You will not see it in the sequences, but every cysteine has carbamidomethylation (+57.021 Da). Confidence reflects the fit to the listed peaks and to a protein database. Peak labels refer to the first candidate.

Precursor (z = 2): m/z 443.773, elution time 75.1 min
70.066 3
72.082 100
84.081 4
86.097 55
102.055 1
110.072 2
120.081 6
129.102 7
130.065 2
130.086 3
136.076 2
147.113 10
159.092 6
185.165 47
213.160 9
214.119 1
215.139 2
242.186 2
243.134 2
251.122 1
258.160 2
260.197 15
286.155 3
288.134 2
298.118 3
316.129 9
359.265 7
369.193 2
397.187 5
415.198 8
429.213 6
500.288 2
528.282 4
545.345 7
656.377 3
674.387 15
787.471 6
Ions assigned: immonium V at 72.082, immonium K-NH3 at 84.081, immonium L/I at 86.097, immonium E at 102.055, y1-H2O at 129.102, y1-NH3 at 130.086, y1 at 147.113, immonium W at 159.092, a2 at 185.165, b2 at 213.160, int LE-CO at 215.139, y2-H2O at 242.186, int LE at 243.134, int WV-CO at 258.160, y2 at 260.197, int WV at 286.155, int EW-CO at 288.134, int EW-H2O at 298.118, int EW at 316.129, y3 at 359.265, int EWV-H2O at 397.187, int EWV at 415.198, int LEW at 429.213, a4 at 500.288, b4 at 528.282, y4 at 545.345, y5-H2O at 656.377, y5 at 674.387, y6 at 787.471
Possible peptides:
1. VLEWVLK (confidence 99%)
PTMs: none
Chemical formula: C44H71N9O10
Order not fixed by the main ion series: none

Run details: Proteins were proteolysed with trypsin. MS/MS acquired on Q Exactive.